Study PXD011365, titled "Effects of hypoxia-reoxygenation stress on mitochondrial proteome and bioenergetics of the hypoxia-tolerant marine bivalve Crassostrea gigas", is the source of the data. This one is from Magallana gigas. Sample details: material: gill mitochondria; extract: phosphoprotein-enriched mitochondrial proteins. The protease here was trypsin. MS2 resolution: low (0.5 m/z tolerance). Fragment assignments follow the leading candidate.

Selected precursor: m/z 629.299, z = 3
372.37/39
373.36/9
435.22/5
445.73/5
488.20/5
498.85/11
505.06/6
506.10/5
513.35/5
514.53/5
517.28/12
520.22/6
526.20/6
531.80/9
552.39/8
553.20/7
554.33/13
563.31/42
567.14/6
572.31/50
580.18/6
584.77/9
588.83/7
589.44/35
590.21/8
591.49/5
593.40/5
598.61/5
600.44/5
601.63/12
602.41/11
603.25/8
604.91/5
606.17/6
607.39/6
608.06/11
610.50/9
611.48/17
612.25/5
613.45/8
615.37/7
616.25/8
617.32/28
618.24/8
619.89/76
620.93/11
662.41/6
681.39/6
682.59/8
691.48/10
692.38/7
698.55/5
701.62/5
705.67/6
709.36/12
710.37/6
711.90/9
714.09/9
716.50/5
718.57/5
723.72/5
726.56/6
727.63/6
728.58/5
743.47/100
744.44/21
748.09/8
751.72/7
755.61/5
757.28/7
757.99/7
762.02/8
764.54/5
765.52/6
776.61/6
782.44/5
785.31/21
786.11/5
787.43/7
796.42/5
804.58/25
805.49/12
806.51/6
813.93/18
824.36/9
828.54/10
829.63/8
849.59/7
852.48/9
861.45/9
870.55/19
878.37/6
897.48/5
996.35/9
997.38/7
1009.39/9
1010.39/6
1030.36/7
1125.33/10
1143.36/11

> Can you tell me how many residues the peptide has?
The peptide has 16 residues.

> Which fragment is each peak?
y6++ 372.37, b9++ 498.85, y9++ 531.80, b10-H2O++ 563.31, b10++ 572.31, y10++ 589.44, y12++ or b6-H2O+ 691.48, b6+ 709.36, b6+ isotope 710.37, y6+ 743.47, y6+ isotope 744.44, b14++ 813.93, b7+ 824.36, b15-H2O++ 861.45, b15++ or y15-H2O++ 870.55, b9+ 996.35, b9+ isotope 997.38, b10+ 1143.36

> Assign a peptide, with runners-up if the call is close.
QQTFGFDDGM[Oxidation]PC[Carbamidomethyl]ILLK [near certain]

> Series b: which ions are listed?
b6, b7, b9, b10 and b14.